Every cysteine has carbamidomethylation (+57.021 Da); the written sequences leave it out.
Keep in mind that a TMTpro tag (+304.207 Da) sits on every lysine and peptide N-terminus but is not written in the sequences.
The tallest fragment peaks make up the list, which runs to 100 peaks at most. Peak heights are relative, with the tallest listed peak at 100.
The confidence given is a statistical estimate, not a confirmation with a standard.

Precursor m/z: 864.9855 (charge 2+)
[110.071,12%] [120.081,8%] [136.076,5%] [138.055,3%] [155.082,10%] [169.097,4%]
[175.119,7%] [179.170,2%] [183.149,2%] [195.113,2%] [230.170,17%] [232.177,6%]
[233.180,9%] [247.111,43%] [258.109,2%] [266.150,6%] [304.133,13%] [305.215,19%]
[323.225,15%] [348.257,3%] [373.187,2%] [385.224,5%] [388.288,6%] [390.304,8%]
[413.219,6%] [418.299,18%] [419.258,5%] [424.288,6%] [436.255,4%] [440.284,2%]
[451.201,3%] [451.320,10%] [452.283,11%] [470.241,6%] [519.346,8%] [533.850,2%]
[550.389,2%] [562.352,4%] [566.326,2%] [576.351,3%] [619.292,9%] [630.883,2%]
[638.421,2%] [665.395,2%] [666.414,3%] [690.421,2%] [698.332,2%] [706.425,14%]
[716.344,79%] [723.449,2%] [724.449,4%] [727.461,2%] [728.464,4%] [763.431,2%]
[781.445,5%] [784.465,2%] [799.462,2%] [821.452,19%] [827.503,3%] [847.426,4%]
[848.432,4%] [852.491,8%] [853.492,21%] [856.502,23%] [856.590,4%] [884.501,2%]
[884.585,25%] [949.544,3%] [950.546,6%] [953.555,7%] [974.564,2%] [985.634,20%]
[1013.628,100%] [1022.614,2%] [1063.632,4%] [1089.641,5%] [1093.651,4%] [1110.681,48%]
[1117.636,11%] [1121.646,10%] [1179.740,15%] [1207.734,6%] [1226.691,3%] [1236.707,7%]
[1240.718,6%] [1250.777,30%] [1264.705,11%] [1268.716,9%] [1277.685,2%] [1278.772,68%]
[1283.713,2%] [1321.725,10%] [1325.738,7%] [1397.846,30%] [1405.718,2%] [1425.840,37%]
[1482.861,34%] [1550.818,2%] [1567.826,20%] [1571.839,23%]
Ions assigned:
* 247.111 = y2
* 304.133 = y3
* 451.201 = y4
* 619.292 = y6
* 716.344 = y7
* 1277.685 = y9
* 452.283 = b1
* 884.585 = b2
* 1013.628 = b3
* 1110.681 = b4
* 1207.734 = b5
* 1278.772 = b6
* 1425.840 = b7
* 1482.861 = b8
* 1093.651 = b4-NH3
* 630.883 = b6-H2O 2+
* 424.288 = a1
* 856.590 = a2
* 985.634 = a3
* 1179.740 = a5
* 1250.777 = a6
* 1397.846 = a7
* 155.082 = int. GP
* 169.097 = int. PA
* 195.113 = int. PP
* 266.150 = int. PPA
* 373.187 = int. PAFG
* 413.219 = int. PPAF
* 470.241 = int. PPAFG
* 562.352 = int. KE
* 120.081 = imm F
* 305.215 = whole tag
Proposed peptide: FKEPPAFGPM
Assignment confidence: 99%
Mods: only the fixed ones | Formula: C70[13C]14H127N13[15N]4O19S | Explained intensity: 60% | Bond coverage: 8 of 9 | Organism: Rattus norvegicus | Precursor neutral mass: 1727.956 Da | Termini: one end was not made by the enzyme

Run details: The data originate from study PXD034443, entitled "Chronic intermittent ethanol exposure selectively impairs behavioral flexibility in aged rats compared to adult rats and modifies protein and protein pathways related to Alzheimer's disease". The sample was taken from Rattus norvegicus. Enzymatic digestion was performed using trypsin. Measured on Q Exactive HF.